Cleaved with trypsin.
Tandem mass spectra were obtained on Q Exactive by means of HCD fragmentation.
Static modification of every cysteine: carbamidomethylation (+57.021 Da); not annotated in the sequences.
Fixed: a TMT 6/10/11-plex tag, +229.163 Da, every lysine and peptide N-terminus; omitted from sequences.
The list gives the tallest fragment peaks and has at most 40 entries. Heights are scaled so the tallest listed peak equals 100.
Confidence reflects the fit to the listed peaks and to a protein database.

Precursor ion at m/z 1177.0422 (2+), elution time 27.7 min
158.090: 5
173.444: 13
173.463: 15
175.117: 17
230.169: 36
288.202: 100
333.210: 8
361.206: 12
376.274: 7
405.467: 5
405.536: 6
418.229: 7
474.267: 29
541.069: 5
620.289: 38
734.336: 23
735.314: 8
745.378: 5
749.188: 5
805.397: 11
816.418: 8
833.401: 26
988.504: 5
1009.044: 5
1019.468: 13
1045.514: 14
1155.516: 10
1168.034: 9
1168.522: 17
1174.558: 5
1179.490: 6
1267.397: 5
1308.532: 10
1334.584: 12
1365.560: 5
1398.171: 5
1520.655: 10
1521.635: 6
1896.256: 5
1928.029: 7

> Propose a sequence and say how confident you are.
MGSDNVWCEGTAAGVDADLR (confident)

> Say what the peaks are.
* 158.090 = y(1)-NH3
* 175.117 = y(1)
* 230.169 = whole tag
* 288.202 = y(2)
* 333.210 = a(1)
* 361.206 = b(1)
* 418.229 = b(2)
* 474.267 = y(4)
* 620.289 = b(4)
* 734.336 = b(5)
* 745.378 = y(7)
* 805.397 = a(6)
* 816.418 = y(8)
* 833.401 = b(6)
* 988.504 = y(10)
* 1019.468 = b(7)
* 1045.514 = y(11)
* 1168.034 = precursor-H2O^2+
* 1168.522 = precursor-NH3^2+
* 1174.558 = y(12)
* 1179.490 = b(8)
* 1308.532 = b(9)
* 1334.584 = y(13)
* 1365.560 = b(10)
* 1520.655 = y(14)

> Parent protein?
NADH dehydrogenase [ubiquinone] iron-sulfur protein 1, mitochondrial (EMB1467, Q9FGI6), residues 403 to 422 (other genes whose proteins hold it: 5).